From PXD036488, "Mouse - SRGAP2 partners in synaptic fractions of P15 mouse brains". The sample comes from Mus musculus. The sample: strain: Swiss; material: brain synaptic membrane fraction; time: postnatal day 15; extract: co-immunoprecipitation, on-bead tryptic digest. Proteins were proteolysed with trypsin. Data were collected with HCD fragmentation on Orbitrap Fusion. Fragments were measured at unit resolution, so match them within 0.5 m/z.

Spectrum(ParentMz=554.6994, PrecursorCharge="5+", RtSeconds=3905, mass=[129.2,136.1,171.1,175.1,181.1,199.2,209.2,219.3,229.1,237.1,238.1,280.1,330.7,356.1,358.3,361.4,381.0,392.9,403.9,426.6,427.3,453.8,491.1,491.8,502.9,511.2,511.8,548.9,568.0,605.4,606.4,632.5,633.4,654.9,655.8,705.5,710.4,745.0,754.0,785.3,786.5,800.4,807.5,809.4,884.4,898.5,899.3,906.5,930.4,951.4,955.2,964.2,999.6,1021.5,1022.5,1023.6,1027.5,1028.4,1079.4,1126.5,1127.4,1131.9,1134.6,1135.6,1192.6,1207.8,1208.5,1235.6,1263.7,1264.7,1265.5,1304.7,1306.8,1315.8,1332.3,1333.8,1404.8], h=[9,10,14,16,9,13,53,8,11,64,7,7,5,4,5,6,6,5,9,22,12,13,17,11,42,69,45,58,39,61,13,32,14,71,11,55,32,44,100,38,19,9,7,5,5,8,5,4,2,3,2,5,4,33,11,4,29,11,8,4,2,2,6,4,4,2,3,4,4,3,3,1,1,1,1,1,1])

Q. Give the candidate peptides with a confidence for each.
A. {"HVPRAVFVDLEPTVIDEVRTGTYR": "99%"}

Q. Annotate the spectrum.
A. y13^2+ (754.0) | y11^2+ or y17^3+ (654.9) | b9^2+ (511.2) | b2 (237.1) | y10^2+ (605.4) | y9^2+ (548.9) | y12^2+ (705.5) | a2 (209.2) | y13^3+ (502.9) | b10^2+ (568.0) | b9 (1021.5) | b11^2+ (632.5) | y7^2+ (426.6) | y8^2+ (491.1) | y1 (175.1) | b8^2+ (453.8) | b9 iso1 (1022.5) | Imm-Y (136.1) | y9-17 (1079.4) | b7 (807.5) | b10 (1134.6) | b6^2+ (330.7) | y14-18^2+ (809.4) | b11 (1263.7) | b8 (906.5) | b10 iso1 (1135.6) | y10-17 (1192.6) | b11 iso1 (1264.7)

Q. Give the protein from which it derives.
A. Tubulin alpha-1A chain (Tuba1a, P68369), residues 61 to 84; it is shared, with other genes numbering 3.

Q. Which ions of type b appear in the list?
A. b2, b6, b7, b8, b9, b10 and b11.

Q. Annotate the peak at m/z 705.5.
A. The peak at m/z 705.5 comes from y12^2+, that is, the last 12 residues (TVIDEVRTGTYR), charge 2+.

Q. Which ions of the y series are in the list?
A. y1, y7, y8, y9, y10, y12 and y13.